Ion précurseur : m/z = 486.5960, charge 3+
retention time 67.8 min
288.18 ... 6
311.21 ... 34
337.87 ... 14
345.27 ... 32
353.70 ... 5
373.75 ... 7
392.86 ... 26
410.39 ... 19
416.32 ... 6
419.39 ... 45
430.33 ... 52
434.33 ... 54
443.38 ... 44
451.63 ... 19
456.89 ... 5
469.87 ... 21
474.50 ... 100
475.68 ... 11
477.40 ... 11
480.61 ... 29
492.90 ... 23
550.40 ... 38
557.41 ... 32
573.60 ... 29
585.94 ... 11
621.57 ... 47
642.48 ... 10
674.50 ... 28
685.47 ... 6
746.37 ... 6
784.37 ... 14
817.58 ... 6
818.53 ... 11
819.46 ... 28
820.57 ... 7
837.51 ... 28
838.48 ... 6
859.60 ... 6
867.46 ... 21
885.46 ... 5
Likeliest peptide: (tmtpro)-NMAYTVEGIR
Estimated confidence: confident
Elemental formula: C57[13C]7H105N15[15N]2O19S | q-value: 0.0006 | Source protein: Cytochrome b-c1 complex subunit 2, mitochondrial (Uqcrc2, Q9DB77) | Observed mass: 1456.766 Da | Termini: one end was not made by the enzyme
Peak annotations:
474.50 → y(4)
434.33 → b(5)-H2O++
621.57 → b(3)
419.39 → b(1) or y(7)++
443.38 → b(5)++
550.40 → b(2)
557.41 → b(7)++
345.27 → y(3)
573.60 → y(5)
674.50 → y(6)
837.51 → y(7)
392.86 → b(4)++
492.90 → b(6)++
867.46 → b(5)-H2O
410.39 → y(7)-H2O++
784.37 → b(4)
337.87 → y(6)++
585.94 → b(8)++
475.68 → y(4) 13C
642.48 → b(9)++
838.48 → y(7) 13C
288.18 → y(2)
885.46 → b(5)

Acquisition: The specimen is from Mus musculus. Recorded for this sample: material: retina; mixed conditions: nine mouse strains at 4, 12 and 18 months, both sexes, plus pooled carrier channel. The peptides come from proteins digested with trypsin. Fragment spectra were generated by CID and measured on Orbitrap Eclipse. Fragments were measured at unit resolution, so match them within 0.5 m/z.